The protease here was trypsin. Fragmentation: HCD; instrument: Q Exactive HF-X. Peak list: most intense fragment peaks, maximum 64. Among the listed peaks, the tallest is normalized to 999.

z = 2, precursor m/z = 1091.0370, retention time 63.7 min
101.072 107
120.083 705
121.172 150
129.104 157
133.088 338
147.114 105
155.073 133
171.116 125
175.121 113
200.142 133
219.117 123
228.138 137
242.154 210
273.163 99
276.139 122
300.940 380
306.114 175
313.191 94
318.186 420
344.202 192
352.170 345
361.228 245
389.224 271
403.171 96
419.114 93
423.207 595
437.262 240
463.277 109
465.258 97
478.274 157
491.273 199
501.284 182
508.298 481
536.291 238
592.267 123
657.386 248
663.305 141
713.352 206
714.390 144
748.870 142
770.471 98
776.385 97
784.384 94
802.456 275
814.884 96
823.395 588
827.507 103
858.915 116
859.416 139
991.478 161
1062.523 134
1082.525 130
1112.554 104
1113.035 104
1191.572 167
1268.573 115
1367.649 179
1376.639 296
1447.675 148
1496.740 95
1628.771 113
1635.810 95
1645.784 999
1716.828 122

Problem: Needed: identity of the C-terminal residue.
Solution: Methionine, written M.

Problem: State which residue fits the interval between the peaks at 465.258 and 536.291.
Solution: Here the gap is 71.033, a match for alanine (A) with its residue mass of 71.037.

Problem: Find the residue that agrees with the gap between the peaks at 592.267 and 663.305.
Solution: Gap of 71.038 observed, consistent with residue mass 71.037 for alanine (A).

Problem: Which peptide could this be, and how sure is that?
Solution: LGFFAPTAGQEASQLASHFAM
Posterior probability: 0.99

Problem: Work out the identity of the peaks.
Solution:
1645.784,y16
120.083,imm. F
423.207,internal-GFFA
823.395,y16^2
508.298,a5
318.186,b3
352.170,internal-GFF
1376.639,y13
437.262,a4
536.291,b5
1191.572,y11
991.478,y9
1447.675,y14
663.305,y6
859.416,y17^2 isotope
1062.523,y10
1082.525,prec-NH3^2
171.116,b2
592.267,y5
1716.828,y17
858.915,y17^2
1628.771,y16-NH3
101.072,imm. Q
465.258,b4
776.385,y7
814.884,y16-NH3^2
313.191,internal-QLA

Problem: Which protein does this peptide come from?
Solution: Pyruvate dehydrogenase E1 component subunit alpha (pdhA, A0AAW9K911, Carnobacterium maltaromaticum), residues 74 to 94.

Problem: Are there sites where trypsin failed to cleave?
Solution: Zero missed sites.

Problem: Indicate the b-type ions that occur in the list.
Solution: b2, b3, b4 and b5.